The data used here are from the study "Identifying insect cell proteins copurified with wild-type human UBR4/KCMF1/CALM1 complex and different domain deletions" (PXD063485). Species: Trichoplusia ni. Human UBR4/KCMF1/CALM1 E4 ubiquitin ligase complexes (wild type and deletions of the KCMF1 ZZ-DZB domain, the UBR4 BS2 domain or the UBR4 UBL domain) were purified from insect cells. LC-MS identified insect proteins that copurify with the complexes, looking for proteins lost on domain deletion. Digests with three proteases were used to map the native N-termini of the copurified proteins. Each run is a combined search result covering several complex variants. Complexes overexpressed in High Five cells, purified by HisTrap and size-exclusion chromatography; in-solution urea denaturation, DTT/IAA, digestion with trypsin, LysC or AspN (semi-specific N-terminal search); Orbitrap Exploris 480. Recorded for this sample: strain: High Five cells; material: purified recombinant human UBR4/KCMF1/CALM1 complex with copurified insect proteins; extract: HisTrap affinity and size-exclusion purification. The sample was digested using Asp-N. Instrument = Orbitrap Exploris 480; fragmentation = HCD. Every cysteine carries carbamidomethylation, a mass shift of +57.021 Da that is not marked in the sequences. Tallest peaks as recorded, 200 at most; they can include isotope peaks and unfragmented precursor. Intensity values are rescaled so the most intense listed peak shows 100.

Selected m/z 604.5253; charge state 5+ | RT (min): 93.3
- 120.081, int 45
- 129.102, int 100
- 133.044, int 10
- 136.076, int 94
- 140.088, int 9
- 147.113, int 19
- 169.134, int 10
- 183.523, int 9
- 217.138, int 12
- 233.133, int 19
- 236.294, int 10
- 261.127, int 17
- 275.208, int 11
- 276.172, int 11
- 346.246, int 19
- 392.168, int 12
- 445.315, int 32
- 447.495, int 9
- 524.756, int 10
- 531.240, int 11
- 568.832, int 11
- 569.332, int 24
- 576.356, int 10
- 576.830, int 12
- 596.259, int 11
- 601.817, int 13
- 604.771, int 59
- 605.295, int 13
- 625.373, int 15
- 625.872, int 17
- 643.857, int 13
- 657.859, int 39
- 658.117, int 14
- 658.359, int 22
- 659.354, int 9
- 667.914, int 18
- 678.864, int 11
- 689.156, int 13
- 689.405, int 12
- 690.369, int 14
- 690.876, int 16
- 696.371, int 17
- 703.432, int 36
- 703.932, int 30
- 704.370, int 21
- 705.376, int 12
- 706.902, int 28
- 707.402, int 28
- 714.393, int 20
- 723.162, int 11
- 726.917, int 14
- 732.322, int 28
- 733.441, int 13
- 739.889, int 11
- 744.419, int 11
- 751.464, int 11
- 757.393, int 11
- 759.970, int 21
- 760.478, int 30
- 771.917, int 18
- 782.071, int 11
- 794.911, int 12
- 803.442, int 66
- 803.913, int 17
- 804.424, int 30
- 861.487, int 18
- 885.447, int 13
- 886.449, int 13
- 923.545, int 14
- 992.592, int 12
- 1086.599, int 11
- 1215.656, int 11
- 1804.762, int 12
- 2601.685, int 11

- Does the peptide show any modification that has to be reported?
  The answer is yes: oxidation on M1.

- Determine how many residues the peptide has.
  25 residues in total.

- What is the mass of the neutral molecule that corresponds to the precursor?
  3017.590 Da, from (m/z − 1.00728) × 5.

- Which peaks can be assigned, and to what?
  147.113 y1, 275.208 y2, 346.246 y3, 445.315 y4, 576.356 y5, 861.487 y8, 568.832 y10(2+), 625.373 y11(2+), 706.902 y12(2+), 261.127 b2, 392.168 b3, 657.859 b11(2+), 803.913 b13(2+), 885.447 b14(2+), 782.071 b19(3+), 129.102 y1-H2O, 794.911 b13-H2O(2+), 233.133 a2, 120.081 imm F, 136.076 imm Y, 625.872 y11(2+)+i, 658.359 b11(2+)+i, 707.402 y12(2+)+i

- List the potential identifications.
  * M(ox)LMPKQNRVSIYEYLFKEGVMVAKK 98%

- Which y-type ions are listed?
  y1, y2, y3, y4, y5, y8, y10, y11 and y12.

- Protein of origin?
  40S ribosomal protein S10 (LOC113508227, A0A7E5X3M5), residues 1 to 25.

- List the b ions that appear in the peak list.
  b2, b3, b11, b13, b14 and b19.

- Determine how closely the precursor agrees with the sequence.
  By calculation the m/z is 604.5254, which means an error of -0.1 ppm.